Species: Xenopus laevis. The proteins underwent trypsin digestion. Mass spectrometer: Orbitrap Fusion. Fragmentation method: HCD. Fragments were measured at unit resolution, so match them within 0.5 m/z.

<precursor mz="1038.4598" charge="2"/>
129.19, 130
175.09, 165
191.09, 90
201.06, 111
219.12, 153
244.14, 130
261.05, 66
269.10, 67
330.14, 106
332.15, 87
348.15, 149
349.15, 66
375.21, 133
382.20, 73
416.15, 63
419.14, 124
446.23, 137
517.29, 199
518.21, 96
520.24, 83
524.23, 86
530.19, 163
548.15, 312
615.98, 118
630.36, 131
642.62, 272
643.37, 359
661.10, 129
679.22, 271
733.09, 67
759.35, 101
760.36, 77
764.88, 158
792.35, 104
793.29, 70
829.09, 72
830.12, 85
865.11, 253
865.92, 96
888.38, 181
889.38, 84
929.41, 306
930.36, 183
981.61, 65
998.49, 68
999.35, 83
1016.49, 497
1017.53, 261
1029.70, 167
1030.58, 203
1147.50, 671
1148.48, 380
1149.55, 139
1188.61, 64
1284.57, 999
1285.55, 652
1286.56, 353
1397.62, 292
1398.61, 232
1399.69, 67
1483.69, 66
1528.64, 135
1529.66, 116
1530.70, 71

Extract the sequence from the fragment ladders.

Precursor record: m/z 1038.4598 | charge 2+ | neutral mass 2074.905 Da.

y series, C-terminal residue first, counted from water plus a proton (19.018):
y1 175.09: +156.07 = R
y3 375.21: +200.12 = a gap that fits A + E, or C + P, or L/I + S, or T + V (order open)
y4 446.23: +71.02 = A
y5 517.29: +71.06 = A
y6 630.36: +113.07 = L/I
y7 759.35: +128.99 = E
y8 888.38: +129.03 = E
y9 1016.49: +128.11 = K/Q
y10 1147.50: +131.01 = M
y11 1284.57: +137.07 = H
y12 1397.62: +113.05 = L/I
y13 1528.64: +131.02 = M
From the final y ion to the full peptide (MH+): 547.27 = an open gap

b ions, from the N-terminus, starting at a proton (1.007):
b2 219.12: +218.11 = a gap that fits A + F, or A + M(+15.99), or C + D, or M + S (order open)
b3 348.15: +129.03 = E
b4 419.14: +70.99 = A
b5 548.15: +129.01 = E
b6 679.22: +131.07 = M
b7 792.35: +113.13 = L/I
b8 929.41: +137.06 = H
b10 1188.61: +259.20 = a gap that fits C + R, or K/Q + M (order open)

These steps get as far as {218.11}EAEMLHM(K/Q)EELAA{200.12}R, leaving the gaps open. L stands for leucine or isoleucine, which have the same mass.

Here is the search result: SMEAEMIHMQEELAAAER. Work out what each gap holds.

218.11 = SM (calculated 218.073)
200.12 = AE (calculated 200.080)
Calculated mass 2074.912 Da; observed 2074.905 Da.

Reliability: almost certain, 99%
Fragment annotation:
y1+ +R: 175.09
y3+ +AE: 375.21
y4+ +A: 446.23
y5+ +A: 517.29
y6+ +L: 630.36
y7+ +E: 759.35
y8+ +E: 888.38
y9+ +Q: 1016.49
y10+ +M: 1147.50
y11+ +H: 1284.57
y12+ +I: 1397.62
y13+ +M: 1528.64
y13++: 764.88
y15++ +AE: 865.11
b2+ +SM: 219.12
b3+ +E: 348.15
b4+ +A: 419.14
b5+ +E: 548.15
b6+ +M: 679.22
b7+ +I: 792.35
b8+ +H: 929.41
b10+ +MQ: 1188.61
y9-H2O+: 998.49
b2-H2O+: 201.06
b3-H2O+: 330.14
b5-H2O+: 530.19
b6-H2O+: 661.10
a2+: 191.09
a5+: 520.24
prec-H2O++: 1029.70
y8+ isotope: 889.38
b8+ isotope: 930.36
y9+ isotope: 1017.53
y10+ isotope: 1148.48
y11+ isotope: 1285.55
y12+ isotope: 1398.61
y13+ isotope: 1529.66